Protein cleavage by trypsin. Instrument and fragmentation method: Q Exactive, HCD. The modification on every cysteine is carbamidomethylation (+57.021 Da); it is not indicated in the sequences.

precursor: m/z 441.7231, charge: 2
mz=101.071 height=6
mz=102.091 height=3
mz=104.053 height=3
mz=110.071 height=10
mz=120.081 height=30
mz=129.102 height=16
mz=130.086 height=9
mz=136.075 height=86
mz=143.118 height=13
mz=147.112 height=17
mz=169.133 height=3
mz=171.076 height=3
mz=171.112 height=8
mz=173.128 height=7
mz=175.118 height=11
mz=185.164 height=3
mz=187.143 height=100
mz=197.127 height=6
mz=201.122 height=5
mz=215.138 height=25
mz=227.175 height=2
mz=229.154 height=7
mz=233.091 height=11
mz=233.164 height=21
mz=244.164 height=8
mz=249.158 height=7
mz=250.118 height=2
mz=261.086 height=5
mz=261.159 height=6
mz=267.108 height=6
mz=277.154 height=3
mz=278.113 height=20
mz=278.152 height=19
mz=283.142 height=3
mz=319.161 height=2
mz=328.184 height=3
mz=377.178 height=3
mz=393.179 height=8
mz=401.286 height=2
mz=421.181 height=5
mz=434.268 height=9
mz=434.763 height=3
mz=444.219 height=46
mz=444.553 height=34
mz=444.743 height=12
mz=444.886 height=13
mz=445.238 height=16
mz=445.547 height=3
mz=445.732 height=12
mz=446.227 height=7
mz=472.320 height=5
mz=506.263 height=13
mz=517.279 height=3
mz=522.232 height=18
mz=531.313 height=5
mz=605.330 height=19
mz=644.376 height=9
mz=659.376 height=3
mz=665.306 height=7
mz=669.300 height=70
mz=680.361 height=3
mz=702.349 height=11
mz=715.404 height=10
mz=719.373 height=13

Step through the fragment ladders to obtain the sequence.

The precursor has m/z 441.7231 and charge 2+, which gives a neutral mass of 881.432 Da.

y series (read from the C-terminus; start 19.018, water plus a proton):
y1 147.112: +128.094 = K
y2 278.152: +131.040 = M
y3 393.179: +115.027 = D
y4 506.263: +113.084 = L/I
y5 605.330: +99.067 = V
y6 719.373: +114.043 = N
Intact peptide (MH+) less the final y ion: 163.07 = Y

b-ion ladder, read starting at the N-terminus, from a single proton (1.007):
b2 278.113: +277.106 = a gap that fits N + Y (order open)
b3 377.178: +99.065 = V

Record: peptide YNVLDMK, matched; mass 881.432 Da, calculated. The ladders do not distinguish L from I.

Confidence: 0.99
Peak annotations: 104.053 is Imm-M | 129.102 is y1-H2O | 130.086 is y1-NH3 | 136.075 is Imm-Y | 147.112 is y1 | 250.118 is a2 | 261.086 is b2-NH3 | 278.113 is b2 | 278.152 is y2 | 328.184 is internal-VLD | 377.178 is b3 | 393.179 is y3 | 506.263 is y4 | 605.330 is y5 | 702.349 is y6-NH3 | 719.373 is y6